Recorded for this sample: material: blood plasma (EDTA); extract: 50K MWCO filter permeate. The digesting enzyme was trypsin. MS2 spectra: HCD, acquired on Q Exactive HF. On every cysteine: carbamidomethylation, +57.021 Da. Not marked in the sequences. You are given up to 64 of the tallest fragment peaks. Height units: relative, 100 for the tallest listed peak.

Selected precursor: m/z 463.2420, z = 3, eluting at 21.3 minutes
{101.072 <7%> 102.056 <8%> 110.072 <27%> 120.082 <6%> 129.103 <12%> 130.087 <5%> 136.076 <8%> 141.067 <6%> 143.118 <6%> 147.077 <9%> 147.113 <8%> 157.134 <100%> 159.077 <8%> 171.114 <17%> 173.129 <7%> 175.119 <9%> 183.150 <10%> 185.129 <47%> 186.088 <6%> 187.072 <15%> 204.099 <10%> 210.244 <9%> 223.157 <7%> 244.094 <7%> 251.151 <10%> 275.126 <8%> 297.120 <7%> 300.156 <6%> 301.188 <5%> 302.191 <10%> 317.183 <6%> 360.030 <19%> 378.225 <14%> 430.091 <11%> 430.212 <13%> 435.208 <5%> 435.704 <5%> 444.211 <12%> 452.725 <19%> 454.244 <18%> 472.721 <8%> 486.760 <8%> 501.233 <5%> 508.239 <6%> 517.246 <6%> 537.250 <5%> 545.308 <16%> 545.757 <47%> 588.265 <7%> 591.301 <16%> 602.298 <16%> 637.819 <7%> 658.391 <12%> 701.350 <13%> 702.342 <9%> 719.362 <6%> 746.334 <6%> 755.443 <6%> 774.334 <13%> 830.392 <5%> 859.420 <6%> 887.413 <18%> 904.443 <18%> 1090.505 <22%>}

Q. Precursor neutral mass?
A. It is 1386.704 Da, since (m/z − 1.00728) × 3 gives that value.

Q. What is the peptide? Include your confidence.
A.
1. LAIGEGQQHHLGGA: 99%

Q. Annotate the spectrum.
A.
ion	m/z
a(2)	157.134
y(11)²⁺	545.757
b(2)	185.129
immonium H	110.072
y(11)	1090.505
y(9)²⁺	452.725
y(5)	454.244
y(9)	904.443
y(9)-NH3	887.413
int(IG)	171.114
y(6)	591.301
y(12)²⁺	602.298
int(GE)	187.072
y(9)-NH3²⁺	444.211
int(HL)	251.151
y(3)	204.099
y(2)	147.077
int(GE-CO)	159.077
int(HH)	275.126
immonium E	102.056
int(HL-CO)	223.157
int(GEG)	244.094
y(13)²⁺	637.819
immonium Q	101.072
y(7)	719.362
int(IGE)	300.156
y(10)-H2O²⁺	508.239
y(3)-H2O	186.088
y(10)²⁺	517.246
int(IG-CO)	143.118
y(4)	317.183
y(8)-NH3	830.392

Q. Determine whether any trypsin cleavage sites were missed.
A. Missed sites: 0.

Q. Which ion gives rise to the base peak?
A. m/z 157.134 corresponds to a(2), i.e. the first 2 residues (LA), charge 1+, minus CO.

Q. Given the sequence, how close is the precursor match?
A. Calculated m/z 463.2407 implies an error of +2.7 ppm.

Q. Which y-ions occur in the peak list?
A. y2, y3, y4, y5, y6, y7, y9, y10, y11, y12 and y13.